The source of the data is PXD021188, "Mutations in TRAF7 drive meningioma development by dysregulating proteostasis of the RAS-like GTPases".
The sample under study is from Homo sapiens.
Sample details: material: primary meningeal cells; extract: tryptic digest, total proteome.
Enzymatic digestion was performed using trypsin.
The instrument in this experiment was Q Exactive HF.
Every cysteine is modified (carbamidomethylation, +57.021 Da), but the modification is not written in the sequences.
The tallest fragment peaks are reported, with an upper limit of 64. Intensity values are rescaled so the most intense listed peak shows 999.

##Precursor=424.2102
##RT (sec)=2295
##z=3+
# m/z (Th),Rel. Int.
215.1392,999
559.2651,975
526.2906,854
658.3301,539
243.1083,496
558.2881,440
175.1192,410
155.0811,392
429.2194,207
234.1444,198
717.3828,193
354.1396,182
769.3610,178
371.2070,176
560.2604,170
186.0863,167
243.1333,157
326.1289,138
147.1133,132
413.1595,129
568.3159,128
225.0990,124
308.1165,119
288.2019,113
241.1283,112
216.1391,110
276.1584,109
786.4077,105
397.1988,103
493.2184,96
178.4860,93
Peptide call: LEGGQQVGMHSK
Posterior probability: 99%
Modified residues: none | Molecular formula: C52H87N17O18S | Monoisotopic mass: 1269.6136 Da | Mass error: -3.8 ppm | Explained intensity: 54% | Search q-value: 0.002 | Organism: Homo sapiens | Order taken from the database: L1-E2, G3-Q5, G8-M9
Annotated peaks:
m/z 147.1133: y1
m/z 234.1444: y2
m/z 371.2070: y3
m/z 559.2651: y5
m/z 658.3301: y6
m/z 786.4077: y7
m/z 243.1333: b2
m/z 243.1083: y4-NH3++
m/z 769.3610: y7-NH3
m/z 215.1392: a2
m/z 186.0863: internal-GQ
m/z 225.0990: internal-HS
m/z 326.1289: internal-GMH
m/z 413.1595: internal-GMHS